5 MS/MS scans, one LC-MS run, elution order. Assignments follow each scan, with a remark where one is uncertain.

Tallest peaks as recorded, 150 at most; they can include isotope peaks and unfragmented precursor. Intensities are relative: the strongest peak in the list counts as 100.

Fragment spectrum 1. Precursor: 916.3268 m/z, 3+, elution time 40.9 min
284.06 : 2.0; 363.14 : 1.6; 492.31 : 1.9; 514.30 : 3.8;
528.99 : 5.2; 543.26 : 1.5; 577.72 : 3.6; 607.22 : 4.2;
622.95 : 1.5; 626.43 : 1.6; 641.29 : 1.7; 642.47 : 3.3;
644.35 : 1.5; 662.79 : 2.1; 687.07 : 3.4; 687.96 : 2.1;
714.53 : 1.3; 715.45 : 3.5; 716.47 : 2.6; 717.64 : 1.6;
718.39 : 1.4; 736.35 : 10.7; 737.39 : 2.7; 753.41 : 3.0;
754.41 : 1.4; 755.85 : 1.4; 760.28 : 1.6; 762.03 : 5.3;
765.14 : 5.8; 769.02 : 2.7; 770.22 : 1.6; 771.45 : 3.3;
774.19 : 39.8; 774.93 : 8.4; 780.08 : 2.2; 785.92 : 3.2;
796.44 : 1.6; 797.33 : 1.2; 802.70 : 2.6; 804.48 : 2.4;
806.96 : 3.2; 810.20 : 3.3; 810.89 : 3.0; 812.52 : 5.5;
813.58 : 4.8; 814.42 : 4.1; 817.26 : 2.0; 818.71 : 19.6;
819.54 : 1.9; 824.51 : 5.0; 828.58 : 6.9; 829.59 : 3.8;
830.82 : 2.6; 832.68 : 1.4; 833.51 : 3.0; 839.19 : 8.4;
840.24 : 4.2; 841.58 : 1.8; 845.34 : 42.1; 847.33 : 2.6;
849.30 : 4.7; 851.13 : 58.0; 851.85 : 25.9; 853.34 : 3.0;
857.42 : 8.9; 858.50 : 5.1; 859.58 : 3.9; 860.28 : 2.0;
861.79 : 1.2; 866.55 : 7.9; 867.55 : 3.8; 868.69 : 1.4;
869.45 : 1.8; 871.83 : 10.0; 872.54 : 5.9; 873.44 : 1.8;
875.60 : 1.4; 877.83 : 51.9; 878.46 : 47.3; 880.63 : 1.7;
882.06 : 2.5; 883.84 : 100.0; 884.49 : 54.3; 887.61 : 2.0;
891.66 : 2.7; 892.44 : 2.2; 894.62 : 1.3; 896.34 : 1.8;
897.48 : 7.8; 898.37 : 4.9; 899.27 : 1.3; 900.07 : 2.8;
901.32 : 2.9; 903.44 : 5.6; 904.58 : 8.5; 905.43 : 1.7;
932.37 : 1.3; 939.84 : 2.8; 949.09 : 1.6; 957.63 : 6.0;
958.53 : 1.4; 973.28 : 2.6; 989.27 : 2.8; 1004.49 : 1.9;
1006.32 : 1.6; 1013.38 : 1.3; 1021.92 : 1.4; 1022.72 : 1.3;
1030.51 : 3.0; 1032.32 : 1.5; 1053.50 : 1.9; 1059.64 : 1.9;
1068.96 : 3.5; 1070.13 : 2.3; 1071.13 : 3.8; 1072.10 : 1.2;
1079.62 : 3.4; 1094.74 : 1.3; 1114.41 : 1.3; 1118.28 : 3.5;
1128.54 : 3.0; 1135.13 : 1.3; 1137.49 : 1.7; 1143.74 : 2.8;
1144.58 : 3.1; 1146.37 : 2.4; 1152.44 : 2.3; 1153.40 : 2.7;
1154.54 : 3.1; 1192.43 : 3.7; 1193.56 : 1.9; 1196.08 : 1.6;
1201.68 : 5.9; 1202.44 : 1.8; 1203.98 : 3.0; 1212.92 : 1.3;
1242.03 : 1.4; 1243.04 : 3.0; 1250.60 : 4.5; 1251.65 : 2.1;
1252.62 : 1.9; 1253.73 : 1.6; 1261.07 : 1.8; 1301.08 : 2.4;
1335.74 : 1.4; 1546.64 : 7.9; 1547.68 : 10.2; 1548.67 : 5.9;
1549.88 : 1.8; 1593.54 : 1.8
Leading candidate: KNDGVKESS[Phospho]ES[Phospho]T[Phospho]NTT[Phospho]IEDEDTK (prob. 20%); KNDGVKESS[Phospho]ES[Phospho]TNT[Phospho]T[Phospho]IEDEDTK (prob. 20%); KNDGVKES[Phospho]SES[Phospho]TNT[Phospho]T[Phospho]IEDEDTK (prob. 20%); KNDGVKES[Phospho]SES[Phospho]T[Phospho]NTT[Phospho]IEDEDTK (prob. 20%)
Observed mass: 2745.959 Da
Marked peaks, assuming the first:
* 883.84 = p-H3PO4+++
* 736.35 = y6
* 957.63 = b16-H3PO4++
* 1201.68 = b20-H3PO4++
* 528.99 = b10-H3PO4++
* 849.30 = y7
* 1250.60 = b20++
* 607.22 = y5
* 514.30 = b5
* 1079.62 = b18-H3PO4++
* 771.45 = b7
* 810.20 = b14-H3PO4++
* 642.47 = b6
* 1154.54 = b10
* 1203.98 = y20-H3PO4++
* 1128.54 = b18++
* 753.41 = b7-H2O
* 1030.51 = y8
* 939.84 = y15-H3PO4++
* 737.39 = y6 M+1
* 1146.37 = y19-H3PO4++
* 754.41 = b7-H2O M+1

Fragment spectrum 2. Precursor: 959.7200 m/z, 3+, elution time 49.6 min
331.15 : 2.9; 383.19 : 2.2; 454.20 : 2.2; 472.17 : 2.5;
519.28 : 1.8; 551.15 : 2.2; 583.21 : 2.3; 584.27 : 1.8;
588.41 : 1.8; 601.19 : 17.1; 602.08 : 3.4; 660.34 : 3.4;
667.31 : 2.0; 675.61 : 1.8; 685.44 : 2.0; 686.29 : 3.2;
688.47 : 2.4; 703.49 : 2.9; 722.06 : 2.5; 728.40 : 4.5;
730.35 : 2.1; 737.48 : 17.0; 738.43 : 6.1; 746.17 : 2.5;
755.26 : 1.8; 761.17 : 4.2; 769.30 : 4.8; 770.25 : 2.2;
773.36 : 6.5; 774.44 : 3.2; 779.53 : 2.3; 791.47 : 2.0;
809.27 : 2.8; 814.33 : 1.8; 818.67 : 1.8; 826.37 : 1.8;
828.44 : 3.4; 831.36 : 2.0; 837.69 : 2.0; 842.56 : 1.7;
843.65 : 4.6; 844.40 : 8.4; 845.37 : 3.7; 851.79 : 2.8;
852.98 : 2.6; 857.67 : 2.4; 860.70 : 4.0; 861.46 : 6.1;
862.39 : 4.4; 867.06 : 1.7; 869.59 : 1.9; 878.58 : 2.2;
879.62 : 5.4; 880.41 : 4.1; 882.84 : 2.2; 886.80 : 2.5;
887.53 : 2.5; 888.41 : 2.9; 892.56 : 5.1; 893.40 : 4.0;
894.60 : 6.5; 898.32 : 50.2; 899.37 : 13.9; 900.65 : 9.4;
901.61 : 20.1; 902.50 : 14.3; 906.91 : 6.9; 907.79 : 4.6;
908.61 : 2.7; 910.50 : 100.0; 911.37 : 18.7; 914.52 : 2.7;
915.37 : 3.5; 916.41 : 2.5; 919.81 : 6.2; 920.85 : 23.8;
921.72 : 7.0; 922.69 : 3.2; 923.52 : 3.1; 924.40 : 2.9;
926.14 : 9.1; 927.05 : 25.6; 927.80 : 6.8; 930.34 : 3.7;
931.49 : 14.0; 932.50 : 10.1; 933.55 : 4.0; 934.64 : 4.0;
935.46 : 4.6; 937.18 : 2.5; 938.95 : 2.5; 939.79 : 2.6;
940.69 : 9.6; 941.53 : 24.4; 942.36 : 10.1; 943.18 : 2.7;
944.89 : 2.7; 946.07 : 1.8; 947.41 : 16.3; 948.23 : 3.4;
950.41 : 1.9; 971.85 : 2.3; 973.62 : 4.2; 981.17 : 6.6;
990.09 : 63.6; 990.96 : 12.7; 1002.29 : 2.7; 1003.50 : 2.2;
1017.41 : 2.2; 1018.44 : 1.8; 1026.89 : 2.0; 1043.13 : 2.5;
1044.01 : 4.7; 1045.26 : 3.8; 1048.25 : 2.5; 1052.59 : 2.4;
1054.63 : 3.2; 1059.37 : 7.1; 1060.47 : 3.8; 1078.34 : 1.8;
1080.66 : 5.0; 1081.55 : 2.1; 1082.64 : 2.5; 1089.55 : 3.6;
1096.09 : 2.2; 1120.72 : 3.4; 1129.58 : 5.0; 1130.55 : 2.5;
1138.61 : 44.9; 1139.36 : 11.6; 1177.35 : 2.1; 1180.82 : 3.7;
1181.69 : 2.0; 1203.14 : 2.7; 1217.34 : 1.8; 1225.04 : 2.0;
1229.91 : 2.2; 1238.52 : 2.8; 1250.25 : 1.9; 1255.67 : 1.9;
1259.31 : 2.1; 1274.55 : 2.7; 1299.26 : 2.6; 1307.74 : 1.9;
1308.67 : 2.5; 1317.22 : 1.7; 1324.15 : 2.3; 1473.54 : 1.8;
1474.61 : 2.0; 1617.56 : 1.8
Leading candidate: EAAEAEPAEPSS[Phospho]PAAEAEGASASSTSS[Phospho]PK with an M+1 precursor (prob. 25%); EAAEAEPAEPSS[Phospho]PAAEAEGASASS[Phospho]TSSPK with an M+1 precursor (prob. 20%); EAAEAEPAEPSS[Phospho]PAAEAEGASASSTS[Phospho]SPK with an M+1 precursor (prob. 10%); EAAEAEPAEPSS[Phospho]PAAEAEGASASST[Phospho]SSPK with an M+1 precursor (prob. 10%)
Observed mass: 2876.138 Da (M+1 peak)
Marked peaks, assuming the first:
* 990.09 = y20++
* 898.32 = b9
* 1138.61 = y23++
* 927.05 = p-H3PO4+++
* 941.53 = y19++
* 601.19 = b6
* 931.49 = y9
* 899.37 = b9 M+1
* 1139.36 = b24++
* 932.50 = y9 M+1
* 844.40 = y8
* 1059.37 = y11
* 773.36 = y7
* 769.30 = b8
* 1060.47 = y11 M+1
* 845.37 = y8 M+1
* 602.08 = b6 M+1
* 774.44 = y7 M+1
* 1238.52 = y25++
* 1002.29 = y10
* 472.17 = b5
* 583.21 = b6-H2O
* 770.25 = b8 M+1
* 454.20 = b5-H2O
* 730.35 = y15++
* 1617.56 = b16

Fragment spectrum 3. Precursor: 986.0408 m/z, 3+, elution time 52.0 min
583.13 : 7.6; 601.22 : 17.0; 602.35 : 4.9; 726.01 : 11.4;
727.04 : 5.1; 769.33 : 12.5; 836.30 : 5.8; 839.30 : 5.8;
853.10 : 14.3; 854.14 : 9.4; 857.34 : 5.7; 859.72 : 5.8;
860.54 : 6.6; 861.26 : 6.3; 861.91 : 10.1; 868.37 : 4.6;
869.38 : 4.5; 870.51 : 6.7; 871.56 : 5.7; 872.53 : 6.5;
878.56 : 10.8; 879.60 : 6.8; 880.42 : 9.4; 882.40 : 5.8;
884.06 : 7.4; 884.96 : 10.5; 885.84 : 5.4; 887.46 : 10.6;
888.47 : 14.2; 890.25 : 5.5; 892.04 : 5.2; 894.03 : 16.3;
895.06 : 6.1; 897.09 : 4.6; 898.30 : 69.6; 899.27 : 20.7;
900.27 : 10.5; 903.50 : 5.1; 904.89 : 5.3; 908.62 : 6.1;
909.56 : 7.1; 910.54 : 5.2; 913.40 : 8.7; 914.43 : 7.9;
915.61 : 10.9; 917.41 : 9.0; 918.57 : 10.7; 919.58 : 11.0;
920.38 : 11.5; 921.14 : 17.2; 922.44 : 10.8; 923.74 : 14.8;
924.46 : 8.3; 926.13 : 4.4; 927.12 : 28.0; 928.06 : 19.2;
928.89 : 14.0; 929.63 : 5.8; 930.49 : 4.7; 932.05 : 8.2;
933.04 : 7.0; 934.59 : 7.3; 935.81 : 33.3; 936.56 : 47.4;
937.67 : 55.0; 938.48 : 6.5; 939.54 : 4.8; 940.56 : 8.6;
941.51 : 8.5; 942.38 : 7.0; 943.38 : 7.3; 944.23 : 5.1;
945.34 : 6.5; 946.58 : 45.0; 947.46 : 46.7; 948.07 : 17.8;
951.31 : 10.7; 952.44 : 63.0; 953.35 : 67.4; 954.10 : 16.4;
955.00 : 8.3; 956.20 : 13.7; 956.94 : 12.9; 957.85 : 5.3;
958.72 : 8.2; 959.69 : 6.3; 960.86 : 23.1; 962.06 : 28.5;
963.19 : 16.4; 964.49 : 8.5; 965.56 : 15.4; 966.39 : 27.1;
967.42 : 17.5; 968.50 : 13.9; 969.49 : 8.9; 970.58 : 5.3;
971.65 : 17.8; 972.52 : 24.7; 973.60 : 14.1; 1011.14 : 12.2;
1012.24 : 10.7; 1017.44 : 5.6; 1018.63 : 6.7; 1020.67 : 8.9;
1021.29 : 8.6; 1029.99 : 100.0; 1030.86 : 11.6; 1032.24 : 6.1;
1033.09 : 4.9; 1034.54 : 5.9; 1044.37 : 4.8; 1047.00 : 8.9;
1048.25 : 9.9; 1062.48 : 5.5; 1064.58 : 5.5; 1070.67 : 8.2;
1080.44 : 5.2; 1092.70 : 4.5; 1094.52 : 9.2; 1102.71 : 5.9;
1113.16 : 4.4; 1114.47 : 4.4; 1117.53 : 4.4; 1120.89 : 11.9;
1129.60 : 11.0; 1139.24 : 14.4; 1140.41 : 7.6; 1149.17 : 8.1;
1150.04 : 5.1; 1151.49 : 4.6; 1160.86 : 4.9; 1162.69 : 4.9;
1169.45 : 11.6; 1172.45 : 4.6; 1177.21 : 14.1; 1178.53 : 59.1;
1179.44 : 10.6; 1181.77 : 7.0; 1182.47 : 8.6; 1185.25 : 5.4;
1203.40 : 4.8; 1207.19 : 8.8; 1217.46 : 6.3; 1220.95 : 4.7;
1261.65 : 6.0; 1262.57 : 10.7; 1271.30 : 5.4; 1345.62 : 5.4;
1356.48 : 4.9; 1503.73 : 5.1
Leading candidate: EAAEAEPAEPSS[Phospho]PAAEAEGASASS[Phospho]TSS[Phospho]PK (prob. 20%); EAAEAEPAEPSS[Phospho]PAAEAEGASAS[Phospho]STSS[Phospho]PK (prob. 10%); EAAEAEPAEPSS[Phospho]PAAEAEGASASSTS[Phospho]S[Phospho]PK (prob. 10%); EAAEAEPAEPSS[Phospho]PAAEAEGAS[Phospho]ASSTSS[Phospho]PK (prob. 5%)
Observed mass: 2955.101 Da
Marked peaks, assuming the first:
* 1029.99 = y20++
* 898.30 = b9
* 953.35 = p-H3PO4+++
* 1178.53 = y23++
* 937.67 = y18++ or b19++
* 899.27 = b9 M+1
* 601.22 = b6
* 1139.24 = y11
* 853.10 = y7
* 769.33 = b8
* 880.42 = b9-H2O
* 854.14 = y7 M+1
* 1094.52 = y21++
* 1047.00 = b23-H3PO4++
* 913.40 = y9-H3PO4
* 924.46 = y8 or b20-H3PO4++
* 1140.41 = y11 M+1
* 602.35 = b6 M+1
* 1151.49 = b12-H3PO4

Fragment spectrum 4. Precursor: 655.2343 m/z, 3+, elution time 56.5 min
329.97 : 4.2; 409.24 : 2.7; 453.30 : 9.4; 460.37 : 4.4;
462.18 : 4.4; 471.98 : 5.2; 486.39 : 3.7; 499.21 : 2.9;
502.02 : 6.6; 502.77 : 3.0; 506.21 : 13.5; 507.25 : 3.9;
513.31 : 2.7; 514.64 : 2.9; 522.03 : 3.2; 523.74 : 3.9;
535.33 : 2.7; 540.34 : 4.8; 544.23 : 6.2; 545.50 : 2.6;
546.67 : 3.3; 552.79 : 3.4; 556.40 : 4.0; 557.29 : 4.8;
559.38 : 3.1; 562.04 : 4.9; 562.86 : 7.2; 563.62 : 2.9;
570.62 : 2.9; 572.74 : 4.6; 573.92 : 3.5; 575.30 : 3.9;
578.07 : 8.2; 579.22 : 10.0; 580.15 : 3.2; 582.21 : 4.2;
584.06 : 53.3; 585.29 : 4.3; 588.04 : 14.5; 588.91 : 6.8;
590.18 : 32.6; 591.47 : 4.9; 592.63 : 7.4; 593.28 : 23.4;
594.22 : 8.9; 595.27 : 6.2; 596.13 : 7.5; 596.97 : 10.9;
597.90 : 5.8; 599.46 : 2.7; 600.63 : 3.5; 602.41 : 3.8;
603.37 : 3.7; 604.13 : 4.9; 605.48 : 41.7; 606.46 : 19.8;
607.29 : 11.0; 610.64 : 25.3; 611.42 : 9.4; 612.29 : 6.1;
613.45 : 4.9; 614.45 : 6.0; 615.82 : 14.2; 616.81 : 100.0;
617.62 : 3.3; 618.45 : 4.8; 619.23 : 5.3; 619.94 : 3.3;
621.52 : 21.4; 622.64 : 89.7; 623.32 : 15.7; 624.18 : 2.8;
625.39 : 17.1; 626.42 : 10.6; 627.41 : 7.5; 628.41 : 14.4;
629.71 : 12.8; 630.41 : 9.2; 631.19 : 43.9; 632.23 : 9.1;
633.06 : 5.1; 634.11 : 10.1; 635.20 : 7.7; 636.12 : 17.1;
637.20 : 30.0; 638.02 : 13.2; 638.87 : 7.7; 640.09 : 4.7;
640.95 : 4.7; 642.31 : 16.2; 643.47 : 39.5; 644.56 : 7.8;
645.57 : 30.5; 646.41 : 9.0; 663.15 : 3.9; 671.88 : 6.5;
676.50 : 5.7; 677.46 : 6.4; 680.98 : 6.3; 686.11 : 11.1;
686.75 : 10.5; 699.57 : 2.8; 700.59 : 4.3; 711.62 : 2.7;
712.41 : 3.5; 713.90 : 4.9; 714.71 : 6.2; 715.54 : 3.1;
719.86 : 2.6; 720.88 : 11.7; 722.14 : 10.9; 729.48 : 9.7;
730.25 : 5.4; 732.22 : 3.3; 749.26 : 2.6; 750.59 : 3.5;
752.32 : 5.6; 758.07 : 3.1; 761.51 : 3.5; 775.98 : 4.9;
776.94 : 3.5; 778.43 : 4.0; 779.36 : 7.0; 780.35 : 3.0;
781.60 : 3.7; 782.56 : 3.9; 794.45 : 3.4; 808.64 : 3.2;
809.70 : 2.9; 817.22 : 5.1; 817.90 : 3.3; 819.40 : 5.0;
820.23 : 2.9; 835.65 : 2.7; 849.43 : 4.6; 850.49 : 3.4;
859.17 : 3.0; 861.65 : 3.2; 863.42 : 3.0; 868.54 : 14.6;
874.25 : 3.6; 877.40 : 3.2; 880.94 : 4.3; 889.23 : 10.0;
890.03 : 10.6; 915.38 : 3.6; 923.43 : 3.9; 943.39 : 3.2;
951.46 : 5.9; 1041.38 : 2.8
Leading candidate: T[Phospho]HS[Phospho]TSSS[Phospho]IGSGESPFSR (prob. 15%); THS[Phospho]TS[Phospho]SS[Phospho]IGSGESPFSR (prob. 10%); T[Phospho]HSTS[Phospho]SS[Phospho]IGSGESPFSR (prob. 10%); THS[Phospho]T[Phospho]SSS[Phospho]IGSGESPFSR (prob. 5%)
Observed mass: 1962.681 Da
Marked peaks, assuming the first:
* 622.64 = p-H3PO4+++
* 645.57 = y12++
* 637.20 = b12-H3PO4++
* 593.28 = y5 or b10++
* 506.21 = y4
* 720.88 = b13-H2O++
* 686.11 = b12++
* 596.97 = y12-H3PO4++
* 729.48 = b14-H3PO4++ or b13++
* 779.36 = y7
* 923.43 = y9
* 507.25 = y4 M+1
* 780.35 = y7 M+1
* 409.24 = y3

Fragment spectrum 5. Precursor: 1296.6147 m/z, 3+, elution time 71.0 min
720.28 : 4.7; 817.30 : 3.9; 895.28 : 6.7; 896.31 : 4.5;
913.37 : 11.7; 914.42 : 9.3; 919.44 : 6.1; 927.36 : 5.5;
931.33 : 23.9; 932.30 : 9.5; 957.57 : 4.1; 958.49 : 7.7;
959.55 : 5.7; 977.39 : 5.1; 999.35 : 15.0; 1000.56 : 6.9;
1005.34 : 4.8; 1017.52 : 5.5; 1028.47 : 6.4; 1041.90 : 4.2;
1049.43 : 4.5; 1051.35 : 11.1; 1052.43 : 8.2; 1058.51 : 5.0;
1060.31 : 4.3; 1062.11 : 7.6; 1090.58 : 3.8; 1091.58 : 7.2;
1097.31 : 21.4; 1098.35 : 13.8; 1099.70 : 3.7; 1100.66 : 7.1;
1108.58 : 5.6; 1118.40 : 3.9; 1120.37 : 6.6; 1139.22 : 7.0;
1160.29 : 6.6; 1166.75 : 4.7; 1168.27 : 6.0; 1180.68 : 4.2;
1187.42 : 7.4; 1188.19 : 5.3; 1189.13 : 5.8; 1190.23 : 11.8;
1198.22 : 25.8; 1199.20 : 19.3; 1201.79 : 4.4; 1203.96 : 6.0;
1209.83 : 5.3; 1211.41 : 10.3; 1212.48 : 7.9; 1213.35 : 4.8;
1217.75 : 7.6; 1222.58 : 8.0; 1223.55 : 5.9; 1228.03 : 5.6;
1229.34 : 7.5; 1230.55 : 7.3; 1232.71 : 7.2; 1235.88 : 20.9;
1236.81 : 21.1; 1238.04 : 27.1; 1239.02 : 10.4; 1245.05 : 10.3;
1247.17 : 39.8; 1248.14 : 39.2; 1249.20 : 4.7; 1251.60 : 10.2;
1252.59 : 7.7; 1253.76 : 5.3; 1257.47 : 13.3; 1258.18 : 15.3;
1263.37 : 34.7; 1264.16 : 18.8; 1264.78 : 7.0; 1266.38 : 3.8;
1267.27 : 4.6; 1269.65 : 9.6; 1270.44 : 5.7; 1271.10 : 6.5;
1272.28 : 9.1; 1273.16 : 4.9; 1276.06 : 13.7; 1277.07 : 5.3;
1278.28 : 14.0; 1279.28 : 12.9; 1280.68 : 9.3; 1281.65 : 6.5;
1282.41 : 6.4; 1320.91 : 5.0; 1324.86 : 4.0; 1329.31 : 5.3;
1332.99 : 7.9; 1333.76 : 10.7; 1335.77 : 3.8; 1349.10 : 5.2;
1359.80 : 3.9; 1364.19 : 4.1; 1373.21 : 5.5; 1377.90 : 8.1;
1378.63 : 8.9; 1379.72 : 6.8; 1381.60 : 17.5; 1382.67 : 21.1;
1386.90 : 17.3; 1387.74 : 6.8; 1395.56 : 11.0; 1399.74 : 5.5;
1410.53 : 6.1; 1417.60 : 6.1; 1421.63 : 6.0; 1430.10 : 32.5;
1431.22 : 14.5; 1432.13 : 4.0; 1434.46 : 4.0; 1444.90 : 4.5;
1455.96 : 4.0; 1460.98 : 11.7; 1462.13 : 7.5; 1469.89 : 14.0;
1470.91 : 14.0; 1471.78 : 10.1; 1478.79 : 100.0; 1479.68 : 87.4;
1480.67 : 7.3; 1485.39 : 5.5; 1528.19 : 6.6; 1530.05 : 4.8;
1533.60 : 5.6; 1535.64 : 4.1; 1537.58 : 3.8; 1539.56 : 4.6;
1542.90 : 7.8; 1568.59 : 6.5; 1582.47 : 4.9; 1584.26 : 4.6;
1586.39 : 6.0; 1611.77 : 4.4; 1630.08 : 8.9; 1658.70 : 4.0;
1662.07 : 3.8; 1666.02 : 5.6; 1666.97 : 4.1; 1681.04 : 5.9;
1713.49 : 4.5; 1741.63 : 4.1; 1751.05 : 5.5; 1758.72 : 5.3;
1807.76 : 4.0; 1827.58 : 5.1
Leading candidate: ALDEVTSSQPPPPPPPPPPTQEAQETTPS[Phospho]LDEELSK with an M+1 precursor (prob. 30%); ALDEVTSSQPPPPPPPPPPTQEAQETT[Phospho]PSLDEELSK with an M+1 precursor (prob. 30%); ALDEVTSSQPPPPPPPPPPTQEAQETTPSLDEELS[Phospho]K with an M+1 precursor (prob. 25%)
Species: Mus musculus
Observed mass: 3886.822 Da (M+1 peak)
Marked peaks, assuming the first:
* 1478.79 = y27++ or b29-H3PO4++
* 1263.37 = p-H3PO4+++
* 1430.10 = y26++
* 1198.22 = y10
* 931.33 = b9
* 1097.31 = y9
* 1235.88 = y22++ or y23-H3PO4++
* 1199.20 = y10 M+1
* 1381.60 = y25++
* 999.35 = y9-H3PO4
* 1098.35 = y9 M+1
* 913.37 = b9-H2O
* 1395.56 = b27++
* 932.30 = b9 M+1
* 1630.08 = y30++
* 1222.58 = b12
* 1028.47 = b10
* 1223.55 = b12 M+1
* 720.28 = y6
* 1658.70 = y15-H3PO4

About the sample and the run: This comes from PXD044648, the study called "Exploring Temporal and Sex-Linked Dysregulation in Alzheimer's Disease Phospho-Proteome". The sample comes from Mus musculus. Digestion protease: trypsin. Mass spectrometer: LTQ Orbitrap Elite. Fragmentation method: CID. Fragment m/z values are accurate only to about 0.5.